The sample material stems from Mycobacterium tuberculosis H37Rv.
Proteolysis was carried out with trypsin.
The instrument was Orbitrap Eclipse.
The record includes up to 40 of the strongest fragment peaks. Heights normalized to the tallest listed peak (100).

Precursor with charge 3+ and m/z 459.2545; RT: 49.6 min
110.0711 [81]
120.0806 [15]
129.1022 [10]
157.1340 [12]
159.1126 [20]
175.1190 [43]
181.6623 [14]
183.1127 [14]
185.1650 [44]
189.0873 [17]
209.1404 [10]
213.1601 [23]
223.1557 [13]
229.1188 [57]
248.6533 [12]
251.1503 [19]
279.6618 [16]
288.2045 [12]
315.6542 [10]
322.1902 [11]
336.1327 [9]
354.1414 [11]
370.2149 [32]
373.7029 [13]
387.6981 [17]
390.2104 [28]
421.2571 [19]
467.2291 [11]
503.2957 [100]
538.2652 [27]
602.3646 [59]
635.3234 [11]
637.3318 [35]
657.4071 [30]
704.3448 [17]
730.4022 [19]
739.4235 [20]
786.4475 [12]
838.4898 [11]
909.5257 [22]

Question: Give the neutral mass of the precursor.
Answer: 1374.742 Da = 3 × (m/z − 1.00728).

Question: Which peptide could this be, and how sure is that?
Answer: SEHLAVHVLSQR (confidence 0.99)

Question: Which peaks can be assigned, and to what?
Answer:
mz,ion
110.0711,imm H
175.1190,y(1)
185.1650,int(VL-CO)
189.0873,a(2)
213.1601,int(VL)
223.1557,int(HL-CO)
251.1503,int(HL)
322.1902,int(HLA)
336.1327,b(3)-H2O
354.1414,b(3)
370.2149,y(6)^2
387.6981,b(7)^2
390.2104,y(3)
421.2571,int(HLAV)
467.2291,b(4)
503.2957,y(4)
538.2652,b(5)
602.3646,y(5)
637.3318,b(6)
739.4235,y(6)
838.4898,y(7)
909.5257,y(8)